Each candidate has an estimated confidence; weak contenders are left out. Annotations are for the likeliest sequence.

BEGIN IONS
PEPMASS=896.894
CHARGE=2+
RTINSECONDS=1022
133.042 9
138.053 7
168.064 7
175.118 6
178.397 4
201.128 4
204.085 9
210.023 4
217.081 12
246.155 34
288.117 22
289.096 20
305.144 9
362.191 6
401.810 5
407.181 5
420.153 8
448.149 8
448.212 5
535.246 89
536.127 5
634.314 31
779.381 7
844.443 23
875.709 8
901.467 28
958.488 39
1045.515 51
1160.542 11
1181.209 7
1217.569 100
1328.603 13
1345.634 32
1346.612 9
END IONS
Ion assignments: 133.04: immonium C(cam); 175.12: y1; 217.08: b2; 246.16: y2; 288.12: b3; 289.10: int C[Carbamidomethyl]Q; 420.15: a4; 448.15: b4; 448.21: y4; 535.25: y5; 634.31: y6; 844.44: y8; 901.47: y9; 958.49: y10; 1045.52: y11; 1160.54: y12; 1217.57: y13; 1328.60: y14-17; 1345.63: y14
What it could be: {"TDAC[Carbamidomethyl]QGDSGGPLVSSDAR": 0.99}
Modifications: carbamidomethylation on C4
Molecular formula: C69H113N23O31S
Bonds covered: 14 of 17
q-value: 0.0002
Source protein: Transmembrane protease serine 11E (TMPRSS11E, Q9UL52)
Taxon: Homo sapiens
Observed mass: 1791.773 Da

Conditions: The origin of the sample is Homo sapiens. The protease used was trypsin. Which instrument and fragmentation? Q Exactive and HCD.